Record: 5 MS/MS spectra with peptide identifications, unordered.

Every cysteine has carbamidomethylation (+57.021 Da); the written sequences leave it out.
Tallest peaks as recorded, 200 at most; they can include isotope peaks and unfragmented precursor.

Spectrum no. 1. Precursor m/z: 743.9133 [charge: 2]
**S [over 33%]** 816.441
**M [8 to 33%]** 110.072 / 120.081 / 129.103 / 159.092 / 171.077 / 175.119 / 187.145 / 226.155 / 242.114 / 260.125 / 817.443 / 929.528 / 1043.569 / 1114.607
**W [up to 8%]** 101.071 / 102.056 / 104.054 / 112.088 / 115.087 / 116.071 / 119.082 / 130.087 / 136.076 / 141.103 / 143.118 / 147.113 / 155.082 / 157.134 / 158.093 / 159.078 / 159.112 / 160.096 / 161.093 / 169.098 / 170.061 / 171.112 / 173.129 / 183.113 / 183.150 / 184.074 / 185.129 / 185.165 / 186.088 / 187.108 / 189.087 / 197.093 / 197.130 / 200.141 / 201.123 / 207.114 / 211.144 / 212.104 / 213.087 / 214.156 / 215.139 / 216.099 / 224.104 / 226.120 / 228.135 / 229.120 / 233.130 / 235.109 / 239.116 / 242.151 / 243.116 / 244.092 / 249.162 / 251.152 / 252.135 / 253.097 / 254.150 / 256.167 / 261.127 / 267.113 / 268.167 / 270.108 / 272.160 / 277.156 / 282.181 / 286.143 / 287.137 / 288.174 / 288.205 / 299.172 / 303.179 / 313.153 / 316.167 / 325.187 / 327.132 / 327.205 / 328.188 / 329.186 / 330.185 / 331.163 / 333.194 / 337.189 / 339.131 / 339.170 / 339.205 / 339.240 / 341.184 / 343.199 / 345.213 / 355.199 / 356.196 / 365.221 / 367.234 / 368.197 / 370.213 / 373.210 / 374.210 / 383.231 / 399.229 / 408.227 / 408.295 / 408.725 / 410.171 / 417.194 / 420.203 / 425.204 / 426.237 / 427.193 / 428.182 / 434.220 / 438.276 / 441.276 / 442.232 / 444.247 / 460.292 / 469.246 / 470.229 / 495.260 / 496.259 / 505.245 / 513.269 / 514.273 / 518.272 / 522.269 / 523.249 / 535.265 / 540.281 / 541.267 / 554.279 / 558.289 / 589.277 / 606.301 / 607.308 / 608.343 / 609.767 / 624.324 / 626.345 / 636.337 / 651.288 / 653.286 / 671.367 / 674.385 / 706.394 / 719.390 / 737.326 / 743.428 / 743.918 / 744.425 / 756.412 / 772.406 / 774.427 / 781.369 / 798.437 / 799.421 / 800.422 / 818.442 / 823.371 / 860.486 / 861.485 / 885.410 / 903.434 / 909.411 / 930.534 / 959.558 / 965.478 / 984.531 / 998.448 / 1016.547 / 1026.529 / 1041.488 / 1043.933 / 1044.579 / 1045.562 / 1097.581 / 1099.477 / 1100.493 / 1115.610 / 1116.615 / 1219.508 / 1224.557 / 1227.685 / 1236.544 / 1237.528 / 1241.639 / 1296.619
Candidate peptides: {"TSALANIPLATMGAR": "90%"}
Chemical formula: C63H111N19O20S
Calculated monoisotopic mass: 1485.7973 Da
Intensity explained: 57%
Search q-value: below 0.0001
Precursor neutral mass: 1485.812 Da
Order not fixed by the main ion series: T1-S2, G13-A14
Peak assignments: y8 = 816.441, y8 isotope = 817.443, b3-18 = 242.114, y10 = 1043.569, b2-18 = 171.077, y11 = 1114.607, b3 = 260.125, y1 = 175.119, y9 = 929.528, y11 isotope = 1115.610, internal-LAN = 299.172, internal-IP-28 = 183.150, y8 2nd isotope = 818.442, y10 isotope = 1044.579, internal-AL = 185.129, internal-SAL-18 = 254.150, b4 = 373.210, y8-17 = 799.421, b6-17 = 541.267, internal-IP = 211.144, a4 = 345.213, b4-18 = 355.199, b5-18 = 426.237, y6 = 606.301, internal-SAL = 272.160, internal-NIP = 325.187, y9 isotope = 930.534, internal-AN = 186.088, b6-18 = 540.281, internal-PLA = 282.181, internal-AL-28 = 157.134, b2 = 189.087, y8-18 = 798.437, internal-NI = 228.135, y7 = 719.390, y5 = 535.265, y3 = 303.179, y1-17 = 158.093, internal-NI-28 = 200.141, b6 = 558.289, b5 = 444.247, y12 = 1227.685, y10-17 = 1026.529, b7 = 671.367, internal-SA = 159.078, internal-SALA = 343.199, y11 2nd isotope = 1116.615, y4 = 434.220, internal-PLAT = 383.231, b3 isotope = 261.127, a2 = 161.093, Imm-M = 104.054, Imm-R-17 = 112.088, internal-ALA = 256.167, b3-18 isotope = 243.116, y4-17 = 417.194, b4 isotope = 374.210, y8-17 isotope = 800.422, internal-PLATM = 514.273, y6-17 = 589.277, y11-17 = 1097.581, y6 isotope = 607.308

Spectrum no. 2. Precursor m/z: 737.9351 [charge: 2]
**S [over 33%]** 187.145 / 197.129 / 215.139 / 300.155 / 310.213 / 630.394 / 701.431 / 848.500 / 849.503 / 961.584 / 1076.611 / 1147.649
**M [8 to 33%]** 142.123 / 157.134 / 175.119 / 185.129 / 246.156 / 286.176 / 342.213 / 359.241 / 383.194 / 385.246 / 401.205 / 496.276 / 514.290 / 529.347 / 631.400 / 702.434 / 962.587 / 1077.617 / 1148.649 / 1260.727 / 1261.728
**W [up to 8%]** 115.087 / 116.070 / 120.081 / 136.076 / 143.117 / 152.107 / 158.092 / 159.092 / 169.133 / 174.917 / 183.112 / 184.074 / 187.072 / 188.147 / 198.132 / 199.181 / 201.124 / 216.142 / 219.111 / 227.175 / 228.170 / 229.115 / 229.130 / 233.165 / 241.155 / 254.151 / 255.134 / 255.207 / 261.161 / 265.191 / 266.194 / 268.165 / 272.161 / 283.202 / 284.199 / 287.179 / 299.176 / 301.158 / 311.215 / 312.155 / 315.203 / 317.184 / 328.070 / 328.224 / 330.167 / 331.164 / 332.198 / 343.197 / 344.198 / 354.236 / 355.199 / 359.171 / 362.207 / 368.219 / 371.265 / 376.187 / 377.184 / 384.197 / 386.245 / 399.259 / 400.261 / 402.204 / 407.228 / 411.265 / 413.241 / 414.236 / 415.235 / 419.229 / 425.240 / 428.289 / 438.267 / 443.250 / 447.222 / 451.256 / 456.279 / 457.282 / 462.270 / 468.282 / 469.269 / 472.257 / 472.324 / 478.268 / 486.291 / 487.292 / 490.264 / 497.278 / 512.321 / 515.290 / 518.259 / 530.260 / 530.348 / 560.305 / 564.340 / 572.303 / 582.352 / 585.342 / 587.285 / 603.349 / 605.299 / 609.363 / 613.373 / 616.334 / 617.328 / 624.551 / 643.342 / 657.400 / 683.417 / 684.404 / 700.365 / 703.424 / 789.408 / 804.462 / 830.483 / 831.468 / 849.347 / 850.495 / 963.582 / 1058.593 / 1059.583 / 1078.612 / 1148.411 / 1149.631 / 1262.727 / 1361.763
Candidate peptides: {"ITLADLFATGIIAR": "99%"}
Chemical formula: C68H115N17O19
Calculated monoisotopic mass: 1473.8555 Da
Intensity explained: 86%
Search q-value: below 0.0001
Precursor neutral mass: 1473.856 Da
Order not fixed by the main ion series: I1-T2
Peak assignments: y8 = 848.500, y7 = 701.431, b2-18 = 197.129, b2 = 215.139, y10 = 1076.611, a2 = 187.145, y9 = 961.584, b3-18 = 310.213, y11 = 1147.649, y8 isotope = 849.503, internal-LAD = 300.155, y6 = 630.394, y1 = 175.119, y10 isotope = 1077.617, y5 = 529.347, y7 isotope = 702.434, y11 isotope = 1148.649, y9 isotope = 962.587, y12 = 1260.727, internal-TLAD = 401.205, internal-TLA = 286.176, b5-18 = 496.276, internal-LA = 185.129, y6 isotope = 631.400, y12 isotope = 1261.728, y2 = 246.156, b5 = 514.290, y3 = 359.241, internal-TGII = 385.246, internal-LA-28 = 157.134, y3-17 = 342.213, internal-ATGI = 343.197, Imm-F = 120.081, internal-TGI = 272.161, y10 2nd isotope = 1078.612, y4 = 472.324, internal-LF = 261.161, b3 = 328.224, b2-18 isotope = 198.132, b3-18 isotope = 311.215, internal-ADLF = 447.222, y5 isotope = 530.348, y2-17 = 229.130, internal-LF-28 = 233.165, internal-LADL = 413.241, a5 = 486.291, internal-DLF = 376.187, b2 isotope = 216.142, a2 isotope = 188.147, y1-17 = 158.092, y9 2nd isotope = 963.582, y8-18 = 830.483, internal-FATG = 377.184, internal-ATGI isotope = 344.198, b5-18 isotope = 497.278, internal-TLA isotope = 287.179, internal-TLA-18 = 268.165, y7-17 = 684.404, y5-17 = 512.321, y12 2nd isotope = 1262.727, b4 = 399.259, a4 = 371.265, internal-GII = 284.199, y10-17 = 1059.583, y7-18 = 683.417, internal-LAD isotope = 301.158, internal-LFA = 332.198, y6-17 = 613.373, b5 isotope = 515.290, y8-17 = 831.468, y10-18 = 1058.593, a5 isotope = 487.292, internal-II-28 = 199.181, internal-TGI-18 = 254.151, b6-18 = 609.363, internal-AD = 187.072, internal-II = 227.175, internal-FA = 219.111

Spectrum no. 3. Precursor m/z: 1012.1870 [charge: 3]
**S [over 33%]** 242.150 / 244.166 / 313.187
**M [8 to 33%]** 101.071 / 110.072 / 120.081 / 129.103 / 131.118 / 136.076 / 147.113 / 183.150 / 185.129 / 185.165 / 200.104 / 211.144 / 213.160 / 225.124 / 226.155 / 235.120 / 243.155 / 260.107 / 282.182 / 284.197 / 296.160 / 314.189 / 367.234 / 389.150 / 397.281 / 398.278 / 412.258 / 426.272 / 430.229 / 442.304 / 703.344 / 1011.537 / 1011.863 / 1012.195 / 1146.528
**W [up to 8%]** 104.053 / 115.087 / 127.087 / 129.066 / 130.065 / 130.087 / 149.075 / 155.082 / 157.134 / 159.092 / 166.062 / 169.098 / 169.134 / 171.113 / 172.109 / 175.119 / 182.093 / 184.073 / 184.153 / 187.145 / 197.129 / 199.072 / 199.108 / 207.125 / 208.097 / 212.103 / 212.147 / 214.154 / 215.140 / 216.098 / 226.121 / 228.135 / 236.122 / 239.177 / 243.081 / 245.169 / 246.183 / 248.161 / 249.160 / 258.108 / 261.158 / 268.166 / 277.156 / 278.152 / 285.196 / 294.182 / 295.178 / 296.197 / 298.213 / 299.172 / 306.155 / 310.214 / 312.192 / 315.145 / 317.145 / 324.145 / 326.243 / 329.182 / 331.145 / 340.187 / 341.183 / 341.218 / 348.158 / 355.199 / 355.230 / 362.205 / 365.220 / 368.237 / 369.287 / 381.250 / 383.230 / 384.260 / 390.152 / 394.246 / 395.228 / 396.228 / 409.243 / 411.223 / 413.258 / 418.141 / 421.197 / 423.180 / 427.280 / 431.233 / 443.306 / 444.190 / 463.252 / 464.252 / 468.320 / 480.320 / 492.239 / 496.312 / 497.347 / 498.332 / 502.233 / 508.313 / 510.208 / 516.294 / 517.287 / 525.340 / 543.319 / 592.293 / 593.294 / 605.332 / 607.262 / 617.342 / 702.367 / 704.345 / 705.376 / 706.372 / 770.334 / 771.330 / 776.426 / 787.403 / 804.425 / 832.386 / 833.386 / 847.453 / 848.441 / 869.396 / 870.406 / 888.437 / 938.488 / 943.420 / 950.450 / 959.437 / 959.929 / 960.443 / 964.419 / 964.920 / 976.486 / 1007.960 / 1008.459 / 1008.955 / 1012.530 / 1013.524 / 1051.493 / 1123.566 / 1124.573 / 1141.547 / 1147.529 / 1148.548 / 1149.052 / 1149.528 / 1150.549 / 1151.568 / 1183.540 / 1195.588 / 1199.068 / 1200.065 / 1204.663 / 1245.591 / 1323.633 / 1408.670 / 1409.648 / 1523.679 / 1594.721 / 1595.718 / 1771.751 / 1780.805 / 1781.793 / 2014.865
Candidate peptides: {"LQALVITPIAPHWADYVWQECLGEPK": "99%"}
Chemical formula: C142H212N34O38S
Calculated monoisotopic mass: 3033.5422 Da
Intensity explained: 64%
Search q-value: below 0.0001
Precursor neutral mass: 3033.539 Da
Order not fixed by the main ion series: L1-Q2, P8-A10, G23-E24
Peak assignments: b3 = 313.187, b2 = 242.150, y2 = 244.166, internal-PI-28 = 183.150, internal-ALV = 284.197, internal-PH = 235.120, internal-AL = 185.129, internal-PI = 211.144, b2-17 = 225.124, y1-18 = 129.103, b4 = 426.272, internal-LV = 213.160, internal-QALV = 412.258, Imm-H = 110.072, y1 = 147.113, a4 = 398.278, internal-PIA = 282.182, b3 isotope = 314.189, y2-18 = 226.155, internal-QA = 200.104, precursor^3 = 1012.195, internal-ALVI = 397.281, y4 = 430.229, b3-17 = 296.160, Imm-Y = 136.076, y9 = 1146.528, internal-LV-28 = 185.165, b2 isotope = 243.155, y6 = 703.344, Imm-Q = 101.071, internal-IT-18 = 197.129, Imm-W = 159.092, internal-IT = 215.140, internal-ITP = 312.192, b5 = 525.340, y8 = 960.443, y16^2 isotope = 1008.459, internal-AL-28 = 157.134, y19^2 = 1148.548, internal-TPIA = 383.230, y7 = 832.386, y9 isotope = 1147.529, precursor^3 isotope = 1012.530, internal-QE = 258.108, internal-ITP-18 = 294.182, internal-PHWAD = 607.262, internal-PHW = 421.197, y1-17 = 130.087, b3-18 = 295.178, y13 = 1594.721, y3-18 = 355.199, y16^2 = 1007.960, a3 = 285.196, y5 = 543.319, y2 isotope = 245.169, y14 = 1780.805, y11 = 1408.670, a5 = 497.347, y13 isotope = 1595.718, internal-PH-28 = 207.125, y19^2 isotope = 1149.052, y15^2 = 959.437, internal-APHW = 492.239, y12 = 1523.679, a2 = 214.154, internal-HW = 324.145, internal-WQE = 444.190, internal-QA-28 = 172.109, internal-IT-28 = 187.145, y10 = 1245.591, internal-LG = 171.113, internal-APH = 306.155, b5-17 = 508.313, internal-WQ = 315.145, y7 isotope = 833.386, internal-PIAPH = 516.294, internal-PI-28 isotope = 184.153, y20^2 = 1199.068, internal-CLG = 331.145, y8-17 = 943.420, internal-PH isotope = 236.122, internal-QALV isotope = 413.258, y16^2 2nd isotope = 1008.955, internal-AP = 169.098, internal-PI isotope = 212.147, y4 isotope = 431.233, internal-TP = 199.108, b4-17 = 409.243, internal-LVI = 326.243, y6 isotope = 704.345, internal-HWAD = 510.208, internal-QEC = 418.141

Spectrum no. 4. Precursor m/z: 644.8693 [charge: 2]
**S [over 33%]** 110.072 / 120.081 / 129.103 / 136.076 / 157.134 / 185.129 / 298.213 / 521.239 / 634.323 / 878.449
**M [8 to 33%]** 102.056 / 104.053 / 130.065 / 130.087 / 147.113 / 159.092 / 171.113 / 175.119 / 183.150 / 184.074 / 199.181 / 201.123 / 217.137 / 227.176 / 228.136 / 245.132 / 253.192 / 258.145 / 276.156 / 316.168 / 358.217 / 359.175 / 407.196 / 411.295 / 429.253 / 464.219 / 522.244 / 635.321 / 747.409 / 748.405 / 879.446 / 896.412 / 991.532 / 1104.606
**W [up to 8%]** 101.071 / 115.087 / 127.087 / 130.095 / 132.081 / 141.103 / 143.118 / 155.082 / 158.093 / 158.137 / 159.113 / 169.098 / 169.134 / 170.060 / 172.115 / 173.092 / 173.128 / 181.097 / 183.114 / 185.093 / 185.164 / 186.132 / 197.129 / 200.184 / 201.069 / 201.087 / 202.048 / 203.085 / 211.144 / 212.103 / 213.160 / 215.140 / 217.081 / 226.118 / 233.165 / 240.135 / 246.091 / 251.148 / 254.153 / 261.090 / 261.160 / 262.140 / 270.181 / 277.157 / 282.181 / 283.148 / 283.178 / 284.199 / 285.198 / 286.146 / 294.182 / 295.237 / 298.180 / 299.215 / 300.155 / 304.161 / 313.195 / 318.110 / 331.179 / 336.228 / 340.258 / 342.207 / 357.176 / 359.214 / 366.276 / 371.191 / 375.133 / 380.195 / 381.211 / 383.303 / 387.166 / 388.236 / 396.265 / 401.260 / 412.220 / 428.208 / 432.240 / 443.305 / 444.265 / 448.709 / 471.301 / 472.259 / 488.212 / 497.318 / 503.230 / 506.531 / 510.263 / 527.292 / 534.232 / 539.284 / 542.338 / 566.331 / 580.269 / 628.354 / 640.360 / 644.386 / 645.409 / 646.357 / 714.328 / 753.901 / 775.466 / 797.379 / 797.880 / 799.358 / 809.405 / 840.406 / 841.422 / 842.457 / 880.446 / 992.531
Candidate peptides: {"AILLMLLGGMEK": "99%"}
Chemical formula: C58H105N13O15S2
Calculated monoisotopic mass: 1287.7295 Da
Intensity explained: 62%
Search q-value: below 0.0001
Precursor neutral mass: 1287.724 Da
Order not fixed by the main ion series: A1-I2
Peak assignments: b2 = 185.129, a2 = 157.134, y5 = 521.239, b3 = 298.213, y8 = 878.449, y6 = 634.323, y1-18 = 129.103, y7 = 747.409, internal-IL-28 = 199.181, internal-IL = 227.176, internal-LM = 245.132, y1 = 147.113, y4 = 464.219, internal-LLM = 358.217, internal-LM-28 = 217.137, y2-18 = 258.145, y9 = 991.532, Imm-M = 104.053, internal-LGG = 228.136, y1-17 = 130.087, y2 = 276.156, internal-LGGM = 359.175, y8 isotope = 879.446, Imm-E = 102.056, internal-LG = 171.113, y5 isotope = 522.244, y3 = 407.196, y6 isotope = 635.321, b4 = 411.295, internal-GGM = 246.091, y9 isotope = 992.531, internal-ME = 261.090, internal-ILL = 340.258, internal-GGME = 375.133, b3 isotope = 299.215, y8 2nd isotope = 880.446, a2 isotope = 158.137, internal-LG-28 = 143.118, y5-18 = 503.230, internal-ILLM = 471.301, b5 = 542.338, a4 = 383.303, y2 isotope = 277.157, internal-IL-28 isotope = 200.184, b2 isotope = 186.132, internal-GME = 318.110, internal-LG isotope = 172.115, internal-LLG = 284.199

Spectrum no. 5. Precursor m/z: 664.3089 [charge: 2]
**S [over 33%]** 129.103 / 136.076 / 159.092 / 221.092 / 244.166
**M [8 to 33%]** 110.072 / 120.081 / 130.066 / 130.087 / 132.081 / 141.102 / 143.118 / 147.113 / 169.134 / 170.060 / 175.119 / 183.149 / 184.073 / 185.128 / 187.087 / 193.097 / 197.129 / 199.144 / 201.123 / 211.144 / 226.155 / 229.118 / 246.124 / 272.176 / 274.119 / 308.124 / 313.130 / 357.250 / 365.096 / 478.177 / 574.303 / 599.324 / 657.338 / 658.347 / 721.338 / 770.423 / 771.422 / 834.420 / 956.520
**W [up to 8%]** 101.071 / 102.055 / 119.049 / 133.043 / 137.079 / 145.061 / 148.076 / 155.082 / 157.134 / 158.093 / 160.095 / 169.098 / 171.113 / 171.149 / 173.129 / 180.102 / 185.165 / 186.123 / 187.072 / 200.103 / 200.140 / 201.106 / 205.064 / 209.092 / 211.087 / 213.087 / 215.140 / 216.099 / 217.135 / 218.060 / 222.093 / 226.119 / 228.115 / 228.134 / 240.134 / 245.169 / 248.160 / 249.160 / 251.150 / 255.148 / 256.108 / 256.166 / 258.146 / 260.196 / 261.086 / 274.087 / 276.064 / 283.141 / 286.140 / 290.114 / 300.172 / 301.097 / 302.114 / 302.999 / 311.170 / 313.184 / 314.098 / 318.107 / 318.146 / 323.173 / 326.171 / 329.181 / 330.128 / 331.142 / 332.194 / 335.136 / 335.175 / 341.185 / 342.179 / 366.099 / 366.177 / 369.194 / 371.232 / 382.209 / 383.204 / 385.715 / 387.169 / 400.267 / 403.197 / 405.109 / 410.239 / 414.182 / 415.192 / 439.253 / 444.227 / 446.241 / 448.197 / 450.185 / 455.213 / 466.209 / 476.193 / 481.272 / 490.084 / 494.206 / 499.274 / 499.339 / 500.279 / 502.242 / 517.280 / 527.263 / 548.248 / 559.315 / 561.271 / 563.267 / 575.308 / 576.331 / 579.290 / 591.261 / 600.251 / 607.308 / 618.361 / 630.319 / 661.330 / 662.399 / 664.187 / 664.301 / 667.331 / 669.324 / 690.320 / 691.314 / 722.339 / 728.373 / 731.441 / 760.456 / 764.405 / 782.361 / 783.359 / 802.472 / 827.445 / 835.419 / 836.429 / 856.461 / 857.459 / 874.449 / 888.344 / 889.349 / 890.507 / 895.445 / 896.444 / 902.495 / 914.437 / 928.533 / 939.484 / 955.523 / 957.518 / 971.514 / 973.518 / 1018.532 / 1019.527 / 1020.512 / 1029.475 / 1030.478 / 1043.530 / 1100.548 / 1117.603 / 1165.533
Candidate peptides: {"YGSWLM[+15.9949]GCLPK": "99%"}
Chemical formula: C60H90N14O16S2
Calculated monoisotopic mass: 1326.6101 Da
Intensity explained: 50%
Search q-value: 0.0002
Precursor neutral mass: 1326.603 Da
Order not fixed by the main ion series: Y1-G2
Peak assignments: Imm-Y = 136.076, y2 = 244.166, Imm-W = 159.092, y1-18 = 129.103, b2 = 221.092, y7-64 = 770.423, y6-64 = 657.338, y1 = 147.113, y5 = 574.303, y6 = 721.338, y7 = 834.420, y2-18 = 226.155, internal-M[+15.9949]GC = 365.096, a2 = 193.097, b3 = 308.124, y1-17 = 130.087, y3 = 357.250, y7-64 isotope = 771.422, internal-GSW-18 = 313.130, internal-LM[+15.9949]GC = 478.177, y6-64 isotope = 658.347, internal-GSW = 331.142, a4 = 466.209, y2 isotope = 245.169, y5 isotope = 575.308, y7 isotope = 835.419, Imm-C(cam) = 133.043, b3-18 = 290.114, Imm-Y isotope = 137.079, y6 isotope = 722.339, b4-18 = 476.193, b2 isotope = 222.093, y4-18 = 499.274, y9-64 = 1043.530, Imm-W isotope = 160.095, y4 = 517.280, internal-GSWL = 444.227, y8-17^2 = 502.242, internal-M[+15.9949]GC isotope = 366.099, y7 2nd isotope = 836.429, internal-LM[+15.9949]G = 318.146, b4 = 494.206

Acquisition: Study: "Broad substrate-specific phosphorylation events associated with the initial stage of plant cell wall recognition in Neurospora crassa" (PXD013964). Sample species: Neurospora crassa. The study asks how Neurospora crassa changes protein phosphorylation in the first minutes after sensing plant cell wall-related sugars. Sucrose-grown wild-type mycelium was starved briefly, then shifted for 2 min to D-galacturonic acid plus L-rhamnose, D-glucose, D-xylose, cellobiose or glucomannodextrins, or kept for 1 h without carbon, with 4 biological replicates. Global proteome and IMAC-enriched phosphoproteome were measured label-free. Conditions of this sample: strain: FGSC 2489; genotype: wild type; medium: Vogel's salts, pre-grown on 2% sucrose; treatment: D-galacturonic acid + L-rhamnose; dose: 1 mM each; time: 2 minute. Proteolysis was carried out with trypsin. Acquired on Q Exactive.